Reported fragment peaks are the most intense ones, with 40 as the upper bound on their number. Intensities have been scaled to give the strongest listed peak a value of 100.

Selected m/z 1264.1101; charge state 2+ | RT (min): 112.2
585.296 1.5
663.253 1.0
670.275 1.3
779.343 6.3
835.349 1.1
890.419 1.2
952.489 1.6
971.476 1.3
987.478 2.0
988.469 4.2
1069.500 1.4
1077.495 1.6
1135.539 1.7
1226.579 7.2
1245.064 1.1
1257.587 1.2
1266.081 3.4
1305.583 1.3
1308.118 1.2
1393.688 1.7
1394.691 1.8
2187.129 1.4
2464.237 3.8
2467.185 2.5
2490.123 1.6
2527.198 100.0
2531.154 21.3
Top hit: GIGM[+15.9949]GM[+15.9949]TVPISFAVFPNEDGSLQK - 60%
Annotation:
m/z 890.419: y8
m/z 987.478: y9
m/z 779.343: b8
m/z 1393.688: b14
m/z 1226.579: y23-H2O²⁺
m/z 971.476: b10-H2O
m/z 1394.691: b14 M+1

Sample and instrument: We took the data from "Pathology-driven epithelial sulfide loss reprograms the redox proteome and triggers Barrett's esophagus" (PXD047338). Species of origin: Homo sapiens. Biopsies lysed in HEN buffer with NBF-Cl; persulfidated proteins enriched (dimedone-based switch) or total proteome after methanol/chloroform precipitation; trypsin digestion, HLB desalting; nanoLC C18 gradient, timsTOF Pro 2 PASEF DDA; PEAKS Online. Experimental condition: material: esophageal biopsy. Proteolytic enzyme: trypsin. Spectrometer: timsTOF Pro 2.